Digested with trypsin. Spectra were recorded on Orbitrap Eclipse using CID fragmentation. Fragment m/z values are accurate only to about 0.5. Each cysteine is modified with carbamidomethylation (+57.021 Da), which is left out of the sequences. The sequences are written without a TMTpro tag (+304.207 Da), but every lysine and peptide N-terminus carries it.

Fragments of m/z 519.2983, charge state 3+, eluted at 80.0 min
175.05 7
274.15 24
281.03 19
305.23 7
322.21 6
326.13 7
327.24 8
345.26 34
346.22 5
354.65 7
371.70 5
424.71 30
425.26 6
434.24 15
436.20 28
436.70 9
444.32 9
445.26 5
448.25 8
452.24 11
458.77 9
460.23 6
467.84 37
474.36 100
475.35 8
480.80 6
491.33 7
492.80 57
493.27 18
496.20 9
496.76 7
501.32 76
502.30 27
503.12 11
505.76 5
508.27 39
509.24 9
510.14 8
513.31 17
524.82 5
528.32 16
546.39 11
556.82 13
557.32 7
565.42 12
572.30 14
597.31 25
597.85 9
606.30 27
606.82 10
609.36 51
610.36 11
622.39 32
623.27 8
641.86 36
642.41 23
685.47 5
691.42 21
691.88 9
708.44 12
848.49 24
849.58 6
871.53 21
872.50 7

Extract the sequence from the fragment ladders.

The precursor m/z of 519.2983 at charge 3+ translates to a neutral mass of 1554.873 Da.

y ions read from the C-terminal end; the starting point is water plus a proton (19.018):
y1 175.05: +156.03 = R
y2 274.15: +99.10 = V
y3 345.26: +71.11 = A
y4 508.27: +163.01 = Y
y5 609.36: +101.09 = T
y6 708.44: +99.08 = V
Difference between MH+ and the last y ion: 847.44 = an unread stretch

b series from the N-terminal end, starting value H+ (1.007):
b1 452.24: +451.23 = F with the terminal +304.21
b2 565.42: +113.18 = L/I
b3 622.39: +56.97 = G
b5 848.49: +226.10 = a gap (could be E + P, or L/I + L/I, in either order)

That gives FLG(226.10 Da)VTYAVR; these steps do not settle the rest. L is written for L/I.

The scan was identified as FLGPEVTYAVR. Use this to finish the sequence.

226.10 = PE (calculated 226.095)
Whole peptide: calculated 1554.873 Da, measured 1554.873.

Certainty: confident
Peak assignments:
175.05: y1
274.15: y2
305.23: y5++
327.24: y3-H2O
345.26: y3
354.65: y6++
424.71: b5++
452.24: b1
467.84: y8++
474.36: b6++
491.33: y4-NH3
496.20: y9++
508.27: y4
509.24: y4 13C
513.31: parent-H2O+++
524.82: b7++
565.42: b2
597.31: b8-H2O++
606.30: b8++
609.36: y5
610.36: y5 13C
622.39: b3
623.27: b3 13C
641.86: b9++
691.88: b10++
708.44: y6
848.49: b5
849.58: b5 13C